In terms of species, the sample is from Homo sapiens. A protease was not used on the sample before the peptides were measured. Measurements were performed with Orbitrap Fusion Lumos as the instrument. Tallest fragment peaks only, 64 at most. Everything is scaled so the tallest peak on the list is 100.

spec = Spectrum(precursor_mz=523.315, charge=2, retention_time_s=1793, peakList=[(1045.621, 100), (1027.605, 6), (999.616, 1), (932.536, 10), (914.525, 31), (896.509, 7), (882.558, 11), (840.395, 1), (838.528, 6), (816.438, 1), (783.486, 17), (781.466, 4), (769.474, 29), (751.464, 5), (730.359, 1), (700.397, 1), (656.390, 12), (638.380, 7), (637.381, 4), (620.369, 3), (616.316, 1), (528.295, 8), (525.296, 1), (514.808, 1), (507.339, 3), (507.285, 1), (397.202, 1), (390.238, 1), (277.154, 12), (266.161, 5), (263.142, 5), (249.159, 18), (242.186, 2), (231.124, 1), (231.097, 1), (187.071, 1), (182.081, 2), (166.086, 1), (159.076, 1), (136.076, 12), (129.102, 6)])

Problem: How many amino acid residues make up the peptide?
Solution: The peptide is 8 residues long.

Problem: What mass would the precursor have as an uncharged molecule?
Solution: 1044.615 Da, obtained as 2 × (m/z − 1.00728).

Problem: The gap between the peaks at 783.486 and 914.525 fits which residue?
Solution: The residue mass of methionine (M) is 131.040, which matches the gap of 131.039.

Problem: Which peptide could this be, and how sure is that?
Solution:
#1 YLIKHKML - firm, 99%

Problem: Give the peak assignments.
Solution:
136.076	imm Y
242.186	int. IK
249.159	a2
263.142	y2
266.161	int. KH
277.154	b2
390.238	b3
397.202	int. HKM
507.339	int. IKHK
525.296	int. KHKM
528.295	y4
637.381	b5-H2O
656.390	y5
769.474	y6
783.486	b6
882.558	y7
896.509	b7-H2O
914.525	b7
1045.621	prec

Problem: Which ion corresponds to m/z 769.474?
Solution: At m/z 769.474 the ion is y6, which denotes the last 6 residues (IKHKML), charge 1+.

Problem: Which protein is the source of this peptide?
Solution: Dedicator of cytokinesis protein 2 (DOCK2, Q92608), residues 48 to 55.

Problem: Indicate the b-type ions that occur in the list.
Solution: b2, b3, b6 and b7.